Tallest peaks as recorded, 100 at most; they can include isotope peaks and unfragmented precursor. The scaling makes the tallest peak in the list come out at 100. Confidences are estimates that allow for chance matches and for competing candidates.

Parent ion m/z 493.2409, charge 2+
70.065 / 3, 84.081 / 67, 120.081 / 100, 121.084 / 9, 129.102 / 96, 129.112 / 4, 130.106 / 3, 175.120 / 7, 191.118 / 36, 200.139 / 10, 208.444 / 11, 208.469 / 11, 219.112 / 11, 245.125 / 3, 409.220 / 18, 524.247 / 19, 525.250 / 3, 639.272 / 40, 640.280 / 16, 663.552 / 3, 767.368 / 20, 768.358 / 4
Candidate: FAKDDFSR (confidence 0.99)
Elemental formula: C44H64N12O14 | Calculated mass: 984.4665 Da | Mass error: +0.8 ppm | Intensity explained: 73% | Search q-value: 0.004 | Observed mass: 984.467 Da | Peptide ends: one end was not made by the enzyme | Residues the ladder does not order: F1-A2, F6-S7
Identified fragments: 84.081 [imm. K-NH3], 120.081 [imm. F], 121.084 [imm. F+i], 129.112 [imm. R], 175.120 [y1], 191.118 [a2], 200.139 [internal-AK], 219.112 [b2], 245.125 [y2-NH3], 409.220 [y3], 524.247 [y4], 525.250 [y4+i], 639.272 [y5], 640.280 [y5+i], 767.368 [y6]

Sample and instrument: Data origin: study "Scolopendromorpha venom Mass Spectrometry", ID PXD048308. Recorded for this sample: organism: Hemiscolopendra marginata; material: whole venom; extract: tryptic digest with spiked E. coli protein standards. The sample was digested using trypsin. Instrument for these spectra: Q Exactive HF.